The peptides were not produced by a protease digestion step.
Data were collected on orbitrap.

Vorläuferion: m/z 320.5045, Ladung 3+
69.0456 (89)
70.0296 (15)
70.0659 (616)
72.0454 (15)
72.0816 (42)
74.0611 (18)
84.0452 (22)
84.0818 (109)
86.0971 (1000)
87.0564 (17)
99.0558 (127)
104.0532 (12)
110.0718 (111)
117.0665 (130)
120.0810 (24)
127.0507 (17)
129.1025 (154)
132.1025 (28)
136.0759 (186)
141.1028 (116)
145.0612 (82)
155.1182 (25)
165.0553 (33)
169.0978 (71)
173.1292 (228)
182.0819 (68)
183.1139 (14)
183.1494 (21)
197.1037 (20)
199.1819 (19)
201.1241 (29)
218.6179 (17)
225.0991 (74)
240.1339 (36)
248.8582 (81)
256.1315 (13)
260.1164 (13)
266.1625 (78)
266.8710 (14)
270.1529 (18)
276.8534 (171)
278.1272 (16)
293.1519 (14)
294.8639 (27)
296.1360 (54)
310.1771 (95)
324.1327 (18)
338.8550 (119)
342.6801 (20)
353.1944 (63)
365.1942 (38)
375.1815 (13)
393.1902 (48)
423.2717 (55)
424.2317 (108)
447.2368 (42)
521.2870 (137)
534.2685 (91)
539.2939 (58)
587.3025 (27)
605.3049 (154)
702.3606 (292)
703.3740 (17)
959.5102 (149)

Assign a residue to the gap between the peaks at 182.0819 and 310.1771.
The distance between the peaks is 128.0952, which fits the residue mass of lysine (K), 128.0950.

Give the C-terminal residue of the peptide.
It is tyrosine (Y).

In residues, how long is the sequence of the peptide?
Its length is 9 residues.

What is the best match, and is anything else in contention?
GSLPASHKY (0.99)

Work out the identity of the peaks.
86.0971 is L/I immonium; 70.0659 is P immonium; 702.3606 is y6; 173.1292 is int. SL-28; 136.0759 is Y immonium; 605.3049 is y5; 521.2870 is int. PASHK; 117.0665 is a2; 141.1028 is int. PA-28; 110.0718 is H immonium; 84.0818 is K-17 immonium; 424.2317 is int. ASHK; 310.1771 is y2; 534.2685 is y4; 145.0612 is b2; 266.1625 is int. HK; 225.0991 is int. SH; 169.0978 is int. PA; 182.0819 is y1; 353.1944 is int. SHK; 296.1360 is int. ASH; 393.1902 is int. PASH; 447.2368 is y3; 240.1339 is b3-18; 201.1241 is int. SL; 197.1037 is int. SH-28; 342.6801 is y6-18(2+); 127.0507 is b2-18; 278.1272 is int. ASH-18; 183.1139 is int. SL-18; 293.1519 is y2-17; 256.1315 is int. PAS

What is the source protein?
Beta-1,3-galactosyl-O-glycosyl-glycoprotein beta-1,6-N-acetylglucosaminyltransferase (GCNT1, Q02742), residues 334 to 342.

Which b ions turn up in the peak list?
b2.

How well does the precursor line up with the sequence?
Using the theoretical m/z of 320.5030, one obtains an error of +4.6 ppm.

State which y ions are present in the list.
y1, y2, y3, y4, y5 and y6.